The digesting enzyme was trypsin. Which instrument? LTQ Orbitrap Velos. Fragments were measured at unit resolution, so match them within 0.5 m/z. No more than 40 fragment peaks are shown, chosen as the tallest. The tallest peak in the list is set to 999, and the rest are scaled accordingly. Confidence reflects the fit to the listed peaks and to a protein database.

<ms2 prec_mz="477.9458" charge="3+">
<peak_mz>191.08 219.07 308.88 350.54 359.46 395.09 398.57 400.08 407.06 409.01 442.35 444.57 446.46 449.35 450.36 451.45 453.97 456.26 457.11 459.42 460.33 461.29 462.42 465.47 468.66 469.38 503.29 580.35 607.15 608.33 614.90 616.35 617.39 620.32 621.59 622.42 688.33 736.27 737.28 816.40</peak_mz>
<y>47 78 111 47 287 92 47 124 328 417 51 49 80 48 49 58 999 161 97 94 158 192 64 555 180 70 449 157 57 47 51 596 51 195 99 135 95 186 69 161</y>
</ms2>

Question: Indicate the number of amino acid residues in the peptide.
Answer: A total of 13 residues.

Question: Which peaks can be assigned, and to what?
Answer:
308.88,y6++
359.46,b6++
407.06,y8++
409.01,b7++
456.26,b8-H2O++
465.47,b8++
503.29,y5
614.90,b11++
616.35,y6
617.39,y6 isotope
620.32,b5
816.40,b7

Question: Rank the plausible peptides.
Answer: NKLTYPVLGIEGK 0.99